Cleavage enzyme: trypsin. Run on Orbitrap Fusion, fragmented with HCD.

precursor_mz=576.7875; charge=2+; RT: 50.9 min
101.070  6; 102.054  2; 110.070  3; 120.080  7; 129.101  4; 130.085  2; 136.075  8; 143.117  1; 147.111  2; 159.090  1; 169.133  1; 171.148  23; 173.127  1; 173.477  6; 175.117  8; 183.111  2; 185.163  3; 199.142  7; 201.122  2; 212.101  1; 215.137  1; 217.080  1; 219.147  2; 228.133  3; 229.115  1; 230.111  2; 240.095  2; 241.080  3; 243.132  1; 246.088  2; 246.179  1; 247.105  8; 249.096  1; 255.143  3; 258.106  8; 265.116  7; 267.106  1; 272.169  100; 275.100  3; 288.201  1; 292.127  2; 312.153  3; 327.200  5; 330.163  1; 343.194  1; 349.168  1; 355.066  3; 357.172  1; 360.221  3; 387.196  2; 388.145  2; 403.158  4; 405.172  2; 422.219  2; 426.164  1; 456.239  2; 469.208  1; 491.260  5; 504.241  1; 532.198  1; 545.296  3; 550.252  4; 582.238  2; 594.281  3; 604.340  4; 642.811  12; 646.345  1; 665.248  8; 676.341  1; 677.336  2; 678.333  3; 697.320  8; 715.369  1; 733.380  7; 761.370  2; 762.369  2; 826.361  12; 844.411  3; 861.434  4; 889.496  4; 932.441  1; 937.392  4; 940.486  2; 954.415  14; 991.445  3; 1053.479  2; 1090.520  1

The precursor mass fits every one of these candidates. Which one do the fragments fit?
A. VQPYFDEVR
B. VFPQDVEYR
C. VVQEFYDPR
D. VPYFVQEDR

Choice C (VVQEFYDPR). Count the b and y ions that match: 2 for A, 1 for B, 11 for C and 1 for D.

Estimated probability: 99%
Assignments: {"imm. Q": 101.070, "imm. E": 102.054, "imm. F": 120.080, "imm. Y": 136.075, "a2": 171.148, "y1": 175.117, "b2": 199.142, "VQ internal": 228.133, "QE-28 internal": 230.111, "QE-18 internal": 240.095, "y2-17": 255.143, "QE internal": 258.106, "y2": 272.169, "b3": 327.200, "y5^2": 349.168, "VQE internal": 357.172, "y3": 387.196, "y6-17^2": 405.172, "FYD internal": 426.164, "b4": 456.239, "y7-17^2": 469.208, "VQEF internal": 504.241, "y4": 550.252, "y5": 697.320, "y6": 826.361, "y7-17": 937.392, "y7": 954.415, "y8": 1053.479}
Likely co-fragmented peptide: EYQELMNVK [z=2] - y1 147.111, y2 246.179, y3 360.221, y4 491.260, y5 604.340, y6 733.380